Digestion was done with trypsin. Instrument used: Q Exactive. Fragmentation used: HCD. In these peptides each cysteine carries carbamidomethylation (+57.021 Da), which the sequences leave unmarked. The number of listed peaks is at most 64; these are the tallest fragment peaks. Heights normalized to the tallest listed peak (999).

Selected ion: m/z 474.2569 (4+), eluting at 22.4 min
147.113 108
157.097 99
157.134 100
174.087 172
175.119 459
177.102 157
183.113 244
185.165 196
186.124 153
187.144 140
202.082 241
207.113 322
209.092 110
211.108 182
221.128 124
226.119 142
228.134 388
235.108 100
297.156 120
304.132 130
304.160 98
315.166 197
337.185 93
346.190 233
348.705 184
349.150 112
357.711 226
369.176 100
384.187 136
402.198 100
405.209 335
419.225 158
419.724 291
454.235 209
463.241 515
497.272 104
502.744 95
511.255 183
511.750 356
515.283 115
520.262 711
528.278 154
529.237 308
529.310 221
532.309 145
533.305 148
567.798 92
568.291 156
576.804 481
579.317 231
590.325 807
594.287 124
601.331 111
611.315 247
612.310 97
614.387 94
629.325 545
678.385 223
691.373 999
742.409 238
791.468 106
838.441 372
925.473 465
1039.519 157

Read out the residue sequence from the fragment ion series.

The uncharged mass of the precursor at m/z 474.2569 (4+) is 1892.998 Da.

Stepping through the y ions from the C-terminus, beginning from water plus a proton (19.018):
y1 175.119: +156.101 = R
y2 304.160: +129.041 = E
y3 405.209: +101.049 = T
y4 533.305: +128.096 = K
y5 590.325: +57.020 = G
y6 691.373: +101.048 = T
y7 838.441: +147.068 = F
y8 925.473: +87.032 = S
y9 1039.519: +114.046 = N
From the last y ion to the intact peptide (MH+): 854.49 = a gap, not read here

Beginning at a proton (1.007), read the b ions from the N-terminus:
b2 228.134: +227.127 = a gap consistent with A + R, or L/I + N, or Q + V
b? 528.278: +300.144 = a gap, not read here
b? 629.325: +101.047 = T
b? 742.409: +113.084 = L/I

Given the precursor mass, the b ion at 742.409 and the y ion at 1039.519 break bonds that are 113.09 apart: L/I

These steps get as far as [227.127][300.144]TLLNSFTGKTER, leaving the gaps open. Read L as L or I.

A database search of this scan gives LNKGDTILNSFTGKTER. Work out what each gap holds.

227.127 Da is LN, whose residues add up to 227.127.
300.144 Da is KGD, whose residues add up to 300.143.
The peptide's calculated mass is 1892.996 Da.

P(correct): 99%
Labelled peaks: 175.119 (y1) | 304.160 (y2) | 405.209 (y3) | 533.305 (y4) | 590.325 (y5) | 691.373 (y6) | 346.190 (y6^2) | 838.441 (y7) | 419.724 (y7^2) | 925.473 (y8) | 463.241 (y8^2) | 1039.519 (y9) | 520.262 (y9^2) | 576.804 (y10^2) | 228.134 (b2) | 528.278 (b5) | 629.325 (b6) | 315.166 (b6^2) | 742.409 (b7) | 497.272 (b14^3) | 337.185 (y6-18^2) | 454.235 (y8-18^2) | 511.750 (y9-17^2) | 567.798 (y10-18^2) | 568.291 (y10-17^2) | 211.108 (b2-17) | 511.255 (b5-17) | 611.315 (b6-18) | 601.331 (a6) | 174.087 (NS-28 internal) | 186.124 (KG internal) | 202.082 (NS internal) | 207.113 (SF-28 internal) | 235.108 (SF internal) | 349.150 (NSF internal) | 402.198 (KGDT internal)